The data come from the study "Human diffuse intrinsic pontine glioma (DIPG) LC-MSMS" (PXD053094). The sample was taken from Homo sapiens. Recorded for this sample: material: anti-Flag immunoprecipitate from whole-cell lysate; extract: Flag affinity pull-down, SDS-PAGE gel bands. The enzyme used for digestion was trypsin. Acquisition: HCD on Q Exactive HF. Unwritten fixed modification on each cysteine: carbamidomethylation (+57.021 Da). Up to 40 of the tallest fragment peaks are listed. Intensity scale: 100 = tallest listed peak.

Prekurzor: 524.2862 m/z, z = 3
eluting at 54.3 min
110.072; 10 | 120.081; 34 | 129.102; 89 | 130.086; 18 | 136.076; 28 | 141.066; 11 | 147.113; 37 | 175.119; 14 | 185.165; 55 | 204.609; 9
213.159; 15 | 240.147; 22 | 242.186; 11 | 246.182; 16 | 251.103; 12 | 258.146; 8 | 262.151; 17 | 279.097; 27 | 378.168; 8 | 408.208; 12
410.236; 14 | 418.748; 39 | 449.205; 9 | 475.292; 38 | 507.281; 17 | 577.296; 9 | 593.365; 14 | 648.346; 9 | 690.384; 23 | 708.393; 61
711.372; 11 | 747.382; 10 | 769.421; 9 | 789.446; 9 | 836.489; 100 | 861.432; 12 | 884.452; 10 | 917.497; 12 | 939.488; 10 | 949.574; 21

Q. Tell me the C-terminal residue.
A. Lysine, written K.

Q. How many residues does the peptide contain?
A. Number of residues: 13.

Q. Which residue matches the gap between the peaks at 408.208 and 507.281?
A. The observed gap, 99.073, agrees with the residue mass of valine (V), 99.068.

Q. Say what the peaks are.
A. 147.113 [y1]; 747.382 [y6]; 917.497 [y8]; 408.208 [b3]; 204.609 [b3^2]; 507.281 [b4]; 711.372 [b6]; 939.488 [b8]; 648.346 [b11^2]; 129.102 [y1-H2O]; 130.086 [y1-NH3]; 258.146 [y2-H2O]; 110.072 [imm. H]; 120.081 [imm. F]

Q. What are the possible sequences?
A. RHNVFGLDLKDEK (99%)

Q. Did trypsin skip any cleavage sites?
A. Missed after R1 and K10; count 2.